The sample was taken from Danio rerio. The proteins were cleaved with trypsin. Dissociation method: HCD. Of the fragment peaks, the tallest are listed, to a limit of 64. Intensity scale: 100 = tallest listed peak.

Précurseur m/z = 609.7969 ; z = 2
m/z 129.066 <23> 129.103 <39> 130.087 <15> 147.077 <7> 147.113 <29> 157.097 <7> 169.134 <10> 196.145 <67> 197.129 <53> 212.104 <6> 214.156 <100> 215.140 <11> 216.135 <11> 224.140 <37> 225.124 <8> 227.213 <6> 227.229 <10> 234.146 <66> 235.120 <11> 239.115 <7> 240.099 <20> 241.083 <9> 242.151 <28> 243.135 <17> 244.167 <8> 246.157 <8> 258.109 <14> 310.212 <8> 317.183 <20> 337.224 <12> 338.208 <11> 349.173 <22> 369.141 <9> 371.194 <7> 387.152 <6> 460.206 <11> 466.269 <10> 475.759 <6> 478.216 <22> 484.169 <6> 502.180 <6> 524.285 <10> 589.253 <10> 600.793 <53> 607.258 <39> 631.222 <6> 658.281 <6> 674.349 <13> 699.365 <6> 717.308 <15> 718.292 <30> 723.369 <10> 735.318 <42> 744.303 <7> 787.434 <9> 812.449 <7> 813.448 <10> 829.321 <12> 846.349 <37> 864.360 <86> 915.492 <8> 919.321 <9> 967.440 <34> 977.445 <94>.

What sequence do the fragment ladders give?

Precursor m/z 609.7969 at 2+ works out to 1217.579 Da neutral mass.

For the y series, read from the C-terminus and start from water plus a proton (19.018):
y1 147.113: +128.095 = K
y2 234.146: +87.033 = S
y3 349.173: +115.027 = D
y4 478.216: +129.043 = E
y5 607.258: +129.042 = E
y6 735.318: +128.060 = Q
y7 864.360: +129.042 = E
y8 977.445: +113.085 = L/I
Subtracting the last y ion from MH+: 241.14 = tentatively L/I + Q, order unknown

Together the steps give (241.14 Da)LEQEEDSK, with each open stretch written as its mass. I and L are not distinguished.

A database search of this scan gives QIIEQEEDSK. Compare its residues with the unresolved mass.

QI weighs 241.143, for the gap of 241.14.
Total: 1217.578 Da calculated, 1217.579 Da from the precursor.

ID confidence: 0.99
Ions assigned: y1-H2O+ (129.103), y1-NH3+ (130.087), y1+ (147.113), a2+ (214.156), internal IE-CO (215.140), y2-H2O+ (216.135), b2-H2O+ (224.140), b2-NH3+ (225.124), y2+ (234.146), internal EQ-H2O (240.099), b2+ (242.151), internal IE (243.135), internal EQ (258.109), b3-H2O+ (337.224), b3-NH3+ (338.208), y3+ (349.173), internal EQE-H2O (369.141), internal IEQ (371.194), internal EQE (387.152), y4-H2O+ (460.206), b4-H2O+ (466.269), y4+ (478.216), internal QEED (502.180), y5-H2O+ (589.253), prec-H2O++ (600.793), y5+ (607.258), y6-H2O+ (717.308), y6-NH3+ (718.292), b6-H2O+ (723.369), y6+ (735.318), y7-H2O+ (846.349), y7+ (864.360), b8-H2O+ (967.440), y8+ (977.445)